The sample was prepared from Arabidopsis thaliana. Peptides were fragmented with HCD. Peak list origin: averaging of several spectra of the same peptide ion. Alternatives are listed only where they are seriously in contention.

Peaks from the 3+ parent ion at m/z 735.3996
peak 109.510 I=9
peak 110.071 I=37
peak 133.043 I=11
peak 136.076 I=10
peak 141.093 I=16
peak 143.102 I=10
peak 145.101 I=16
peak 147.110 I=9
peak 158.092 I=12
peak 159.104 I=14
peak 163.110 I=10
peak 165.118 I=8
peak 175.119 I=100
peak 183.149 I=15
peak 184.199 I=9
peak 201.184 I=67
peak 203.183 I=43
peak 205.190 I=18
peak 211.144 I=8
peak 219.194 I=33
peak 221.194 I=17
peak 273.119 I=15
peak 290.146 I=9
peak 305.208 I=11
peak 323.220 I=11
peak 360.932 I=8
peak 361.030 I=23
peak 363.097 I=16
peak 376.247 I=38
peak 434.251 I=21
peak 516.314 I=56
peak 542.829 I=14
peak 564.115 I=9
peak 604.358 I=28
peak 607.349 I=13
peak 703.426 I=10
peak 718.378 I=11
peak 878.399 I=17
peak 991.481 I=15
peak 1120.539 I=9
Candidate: [iTRAQ8plex]-AK[iTRAQ8plex]FEELC[Carbamidomethyl]SDLLDR (prob. 0.99)
Calculated monoisotopic mass: 2203.1768 Da | Share of listed intensity explained: 43% | Backbone bonds with an ion: 8 of 12 | Source protein: Heat shock 70 kDa protein 6, chloroplastic (HSP70-6, Q9STW6) | Position in protein: 374-386 | Protein's organism: Arabidopsis thaliana | Order not shown by the fragments: K2-E4, S8-D9
Peak assignments: 175.119 = y(1), 516.314 = y(4), 376.247 = b(1), 878.399 = y(7), 363.097 = internal C[Carbamidomethyl]SD, 991.481 = y(8), 273.119 = y(2)-NH3, 542.829 = b(4)^2, 607.349 = b(5)^2, 158.092 = y(1)-NH3, 133.043 = imm(C(cam)), 718.378 = y(6), 305.208 = tag ion, 1120.539 = y(9), 290.146 = y(2)